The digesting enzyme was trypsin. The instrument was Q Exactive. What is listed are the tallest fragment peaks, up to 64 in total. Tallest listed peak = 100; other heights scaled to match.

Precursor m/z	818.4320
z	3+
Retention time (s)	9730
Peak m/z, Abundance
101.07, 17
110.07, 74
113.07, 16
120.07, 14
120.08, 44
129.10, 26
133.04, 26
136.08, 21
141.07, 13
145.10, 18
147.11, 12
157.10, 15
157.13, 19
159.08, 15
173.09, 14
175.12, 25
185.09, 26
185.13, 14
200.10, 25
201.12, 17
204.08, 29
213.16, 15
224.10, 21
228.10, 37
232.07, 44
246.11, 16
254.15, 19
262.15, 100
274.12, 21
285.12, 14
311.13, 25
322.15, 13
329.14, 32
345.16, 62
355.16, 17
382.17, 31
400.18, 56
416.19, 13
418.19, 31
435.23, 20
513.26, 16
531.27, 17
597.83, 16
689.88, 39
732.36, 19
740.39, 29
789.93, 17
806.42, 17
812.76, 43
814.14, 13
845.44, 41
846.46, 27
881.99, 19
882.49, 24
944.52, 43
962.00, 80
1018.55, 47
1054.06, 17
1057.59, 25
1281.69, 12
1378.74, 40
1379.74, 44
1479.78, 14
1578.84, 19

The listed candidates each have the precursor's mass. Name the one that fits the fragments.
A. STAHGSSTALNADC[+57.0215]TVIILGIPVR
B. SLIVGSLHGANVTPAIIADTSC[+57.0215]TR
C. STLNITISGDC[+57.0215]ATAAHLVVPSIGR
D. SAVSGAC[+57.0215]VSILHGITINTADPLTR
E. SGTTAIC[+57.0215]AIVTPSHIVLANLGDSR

The answer is E, SGTTAIC[+57.0215]AIVTPSHIVLANLGDSR.

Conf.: 99%
Labelled peaks: 175.12 -> y1, 262.15 -> y2, 732.36 -> y7, 845.44 -> y8, 944.52 -> y9, 1057.59 -> y10, 597.83 -> y11++, 1281.69 -> y12, 1378.74 -> y13, 689.88 -> y13++, 1479.78 -> y14, 740.39 -> y14++, 1578.84 -> y15, 789.93 -> y15++, 846.46 -> y16++, 881.99 -> y17++, 962.00 -> y18++, 1018.55 -> y19++, 1054.06 -> y20++, 246.11 -> b3, 418.19 -> b5, 531.27 -> b6, 416.19 -> y4-H2O, 228.10 -> b3-H2O, 329.14 -> b4-H2O, 400.18 -> b5-H2O, 513.26 -> b6-H2O, 812.76 -> precursor-NH3+++, 141.07 -> internal GT-H2O, 145.10 -> internal TA-CO, 157.10 -> internal PS-CO, 157.13 -> internal AI-CO, 159.08 -> internal GT, 173.09 -> internal TA, 185.09 -> internal PS, 185.13 -> internal AI, 201.12 -> internal VT, 204.08 -> internal C[+57.0215]A-CO, 213.16 -> internal IV, 232.07 -> internal C[+57.0215]A, 274.12 -> internal IC[+57.0215], 322.15 -> internal PSH, 345.16 -> internal AIC[+57.0215], 435.23 -> internal PSHI, 110.07 -> imm(H), 133.04 -> imm(C(cam)), 882.49 -> y17++ 13C, 1379.74 -> y13 13C